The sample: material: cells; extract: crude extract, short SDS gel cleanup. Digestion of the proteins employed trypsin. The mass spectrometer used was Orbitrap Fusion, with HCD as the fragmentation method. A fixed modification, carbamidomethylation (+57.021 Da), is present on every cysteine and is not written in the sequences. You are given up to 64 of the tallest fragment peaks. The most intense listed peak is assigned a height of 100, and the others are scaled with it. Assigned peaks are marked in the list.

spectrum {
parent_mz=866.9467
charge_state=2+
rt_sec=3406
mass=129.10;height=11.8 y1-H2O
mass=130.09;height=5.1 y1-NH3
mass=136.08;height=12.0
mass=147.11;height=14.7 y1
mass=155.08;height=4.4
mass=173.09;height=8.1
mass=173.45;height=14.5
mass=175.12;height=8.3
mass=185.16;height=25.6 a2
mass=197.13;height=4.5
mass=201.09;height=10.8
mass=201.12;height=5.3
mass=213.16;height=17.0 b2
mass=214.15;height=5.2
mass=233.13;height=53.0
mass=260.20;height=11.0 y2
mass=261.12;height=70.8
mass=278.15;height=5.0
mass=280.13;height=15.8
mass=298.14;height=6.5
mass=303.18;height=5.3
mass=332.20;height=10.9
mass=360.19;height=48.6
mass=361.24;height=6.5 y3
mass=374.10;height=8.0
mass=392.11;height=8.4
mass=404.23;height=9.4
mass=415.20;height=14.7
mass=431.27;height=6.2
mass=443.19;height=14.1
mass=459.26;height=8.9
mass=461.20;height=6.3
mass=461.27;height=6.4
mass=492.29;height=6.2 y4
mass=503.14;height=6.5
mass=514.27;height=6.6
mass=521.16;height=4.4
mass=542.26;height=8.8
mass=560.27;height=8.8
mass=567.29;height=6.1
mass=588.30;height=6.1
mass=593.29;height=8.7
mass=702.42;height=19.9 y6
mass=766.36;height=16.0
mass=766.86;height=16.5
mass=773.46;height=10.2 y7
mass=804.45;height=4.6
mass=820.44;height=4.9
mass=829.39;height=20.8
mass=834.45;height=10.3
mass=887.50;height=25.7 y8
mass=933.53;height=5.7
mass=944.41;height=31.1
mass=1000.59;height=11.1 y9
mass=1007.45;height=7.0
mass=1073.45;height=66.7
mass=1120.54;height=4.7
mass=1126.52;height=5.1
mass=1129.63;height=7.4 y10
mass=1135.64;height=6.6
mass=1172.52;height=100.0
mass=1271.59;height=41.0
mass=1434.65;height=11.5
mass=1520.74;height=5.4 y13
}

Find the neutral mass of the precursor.
Evaluating 2 × (m/z − 1.00728) gives 1731.879 Da.

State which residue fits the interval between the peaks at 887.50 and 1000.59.
The residue matching the gap of 113.09 is leucine or isoleucine (L/I), residue mass 113.08.

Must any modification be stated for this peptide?
Yes, the peptide has oxidation on M5.

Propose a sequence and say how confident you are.
IVEDM(+15.99)EINAPIMTIK
Posterior probability: 99%

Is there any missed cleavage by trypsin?
There are none.

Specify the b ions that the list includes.
b2.

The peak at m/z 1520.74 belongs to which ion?
m/z 1520.74 is due to y13, that is, the last 13 residues (EDMEINAPIMTIK), charge 1+.